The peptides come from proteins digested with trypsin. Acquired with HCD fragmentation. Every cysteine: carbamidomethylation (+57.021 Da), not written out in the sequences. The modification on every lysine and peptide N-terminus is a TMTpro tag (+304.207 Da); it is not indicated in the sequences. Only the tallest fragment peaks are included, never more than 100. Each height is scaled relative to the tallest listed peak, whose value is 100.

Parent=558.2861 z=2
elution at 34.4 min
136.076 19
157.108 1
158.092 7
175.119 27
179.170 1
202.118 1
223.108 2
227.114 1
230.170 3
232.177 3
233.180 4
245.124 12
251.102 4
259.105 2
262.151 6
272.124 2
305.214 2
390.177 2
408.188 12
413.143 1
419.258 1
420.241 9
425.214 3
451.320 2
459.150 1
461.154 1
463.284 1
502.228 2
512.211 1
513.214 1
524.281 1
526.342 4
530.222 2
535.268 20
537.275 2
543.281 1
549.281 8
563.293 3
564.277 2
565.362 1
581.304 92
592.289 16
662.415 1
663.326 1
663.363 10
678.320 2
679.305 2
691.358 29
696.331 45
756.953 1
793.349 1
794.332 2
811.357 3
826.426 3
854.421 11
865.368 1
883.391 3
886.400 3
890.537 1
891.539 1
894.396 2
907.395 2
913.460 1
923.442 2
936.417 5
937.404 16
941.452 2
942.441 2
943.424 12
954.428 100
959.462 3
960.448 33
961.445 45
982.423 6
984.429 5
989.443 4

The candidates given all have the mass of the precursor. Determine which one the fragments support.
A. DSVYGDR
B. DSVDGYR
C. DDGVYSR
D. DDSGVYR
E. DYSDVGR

The answer is C, DDGVYSR. Looking at matched b and y ions, we get 5 for A, 4 for B, 12 for C, 6 for D and 4 for E.

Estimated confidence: 0.99
Marked peaks:
ion	m/z
y1	175.12
y2	262.15
y3	425.21
y4	524.28
y5	581.30
y6	696.33
b1	420.24
b2	535.27
b3	592.29
b4	691.36
b5	854.42
b6	941.45
y1-H2O	157.11
y1-NH3	158.09
y2-NH3	245.12
y3-NH3	408.19
y5-H2O	563.29
y5-NH3	564.28
y6-H2O	678.32
y6-NH3	679.31
b6-H2O	923.44
a4	663.36
a5	826.43
a6	913.46
precursor-H2O++	549.28
internal YS-CO	223.11
internal YS	251.10
internal DGV	272.12
immonium Y	136.08
intact tag	305.21